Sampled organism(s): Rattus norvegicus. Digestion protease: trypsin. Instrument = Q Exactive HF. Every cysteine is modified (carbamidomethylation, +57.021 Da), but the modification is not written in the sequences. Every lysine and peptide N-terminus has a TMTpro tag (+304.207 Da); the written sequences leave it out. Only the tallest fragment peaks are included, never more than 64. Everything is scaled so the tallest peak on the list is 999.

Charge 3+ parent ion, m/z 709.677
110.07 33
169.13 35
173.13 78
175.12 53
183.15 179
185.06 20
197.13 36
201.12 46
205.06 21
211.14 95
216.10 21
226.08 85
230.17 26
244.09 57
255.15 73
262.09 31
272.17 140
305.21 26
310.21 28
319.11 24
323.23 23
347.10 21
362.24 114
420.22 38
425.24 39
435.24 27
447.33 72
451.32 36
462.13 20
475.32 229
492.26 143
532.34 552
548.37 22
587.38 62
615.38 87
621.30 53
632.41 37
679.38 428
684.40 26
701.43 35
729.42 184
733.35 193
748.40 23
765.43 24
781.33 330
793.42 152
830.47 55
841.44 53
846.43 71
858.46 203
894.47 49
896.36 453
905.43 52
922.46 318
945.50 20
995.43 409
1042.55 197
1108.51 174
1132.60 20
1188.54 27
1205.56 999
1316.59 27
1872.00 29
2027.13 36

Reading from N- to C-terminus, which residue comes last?
That is arginine (R).

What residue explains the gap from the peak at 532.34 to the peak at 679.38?
The two peaks differ by 147.04; this matches methionine (M) with oxidation, residue mass 147.04.

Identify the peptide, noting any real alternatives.
GIGM(ox)NEPLVDCEGYPR (confidence 99%)

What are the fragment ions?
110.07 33 ?
169.13 35 ?
173.13 78 ?
175.12 53 y1
183.15 179 PL-CO internal
185.06 20 ?
197.13 36 ?
201.12 46 ?
205.06 21 GM(ox) internal
211.14 95 PL internal
216.10 21 NE-CO internal
226.08 85 NE-H2O internal
230.17 26 ?
244.09 57 NE internal
255.15 73 y2-NH3
262.09 31 M(ox)N internal
272.17 140 y2
305.21 26 tag ion
310.21 28 PLV internal
319.11 24 GM(ox)N internal
323.23 23 ?
347.10 21 CEG internal
362.24 114 b1
420.22 38 ?
425.24 39 PLVD internal
435.24 27 y3
447.33 72 a2
451.32 36 ?
462.13 20 DCEG internal
475.32 229 b2
492.26 143 y4
532.34 552 b3
548.37 22 ?
587.38 62 ?
615.38 87 b4-CH4SO
621.30 53 y5
632.41 37 ?
679.38 428 b4
684.40 26 ?
701.43 35 ?
729.42 184 b5-CH4SO
733.35 193 ?
748.40 23 ?
765.43 24 a5
781.33 330 y6
793.42 152 b5
830.47 55 ?
841.44 53 ?
846.43 71 ?
858.46 203 b6-CH4SO
894.47 49 a6
896.36 453 y7
905.43 52 b6-NH3
922.46 318 b6
945.50 20 ?
995.43 409 y8
1042.55 197 ?
1108.51 174 y9
1132.60 20 b8
1188.54 27 y10-NH3
1205.56 999 y10
1316.59 27 y11-H2O
1872.00 29 ?
2027.13 36 ?

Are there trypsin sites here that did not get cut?
None.